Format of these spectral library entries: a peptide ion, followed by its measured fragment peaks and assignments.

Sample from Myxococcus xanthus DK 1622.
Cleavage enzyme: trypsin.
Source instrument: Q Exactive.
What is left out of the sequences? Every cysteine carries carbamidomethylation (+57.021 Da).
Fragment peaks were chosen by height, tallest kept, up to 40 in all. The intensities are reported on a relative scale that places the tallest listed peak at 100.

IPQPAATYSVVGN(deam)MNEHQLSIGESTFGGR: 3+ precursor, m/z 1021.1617
211.144 24 b(2)
226.119 95 internal-PQ
240.135 14 internal-PAA
321.192 26 b(3)-H2O
323.171 12 internal-PQP
339.203 37 b(3)
341.182 11 internal-PAAT
452.219 12
504.244 12 internal-PAATY
624.313 22 y(6)
672.339 12
694.850 10 y(13)++
810.373 52 y(8)
881.916 23 y(16)++
908.426 10 y(26)+++
923.453 19 y(9)
939.429 13 y(17)++
967.935 26 y(18)++
1010.492 56 y(10)
1017.474 15 y(19)++
1017.969 22 y(19)++ isotope
1019.507 10
1110.520 20 y(21)++
1123.576 44 y(11)
1161.581 17
1192.050 11 y(22)++
1192.568 13
1242.590 10 y(23)++
1243.078 21
1251.635 27 y(12)
1278.599 10
1314.113 11
1353.637 12 y(26)-NH3++
1362.145 52 y(26)++
1362.642 100 y(26)++ isotope
1388.697 16 y(13)
1418.176 12
1762.820 12 y(16)
1934.877 18 y(18)
2034.980 14 b(19)-NH3
Certainty: almost certain

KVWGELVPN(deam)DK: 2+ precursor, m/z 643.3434
101.071 3
101.108 6 a(1)
102.056 3 imm. E
104.053 3
110.072 7
120.081 9
129.102 100 y(1)-H2O
130.086 8 y(1)-NH3
136.076 4
147.113 13 y(1)
159.091 5 imm. W
175.119 5
183.149 7
185.165 4
203.121 3
228.171 5 b(2)
262.140 27 y(2)
276.170 4
300.156 3 internal-GEL
328.114 5 internal-PN(deam)D
346.125 4
373.151 4 internal-WGE
377.167 6 y(3)
399.223 3 internal-GELV
456.207 10 y(4)-H2O
474.220 47 y(4)
486.235 3 internal-WGEL
505.230 5
557.307 3
573.288 3 y(5)
585.304 5
635.345 4
713.394 4 b(6)
812.464 8 b(7)
861.446 5
872.433 4 y(8)
945.450 5
1009.457 5
1024.544 4 b(9)
1058.515 7 y(9)
Certainty: almost certain

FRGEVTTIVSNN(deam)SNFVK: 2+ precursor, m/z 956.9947
147.113 26 y(1)
175.119 29
244.166 5
246.182 22 y(2)
253.844 5
490.245 7 b(4)
500.234 17
507.295 6 y(4)
529.342 33
589.313 7 b(5)
594.323 54 y(5)
599.307 6
709.354 18 y(6)
712.384 7 y(13)++
771.472 100
791.407 6 b(7)
792.396 6
834.408 7 b(15)++
883.947 7 b(16)++
904.492 34 b(8)
910.424 21 y(8)
911.444 6
939.499 8
947.969 8 parent-H2O++
948.484 24 parent-NH3++
975.576 8
1003.551 53 b(9)
1009.485 7 y(9)
1090.595 7 b(10)
1152.726 6
1204.626 23 b(11)
1222.638 17
1294.625 8
1319.651 41 b(12)
1406.685 9 b(13)
1520.748 8 b(14)
1521.781 7
Certainty: almost certain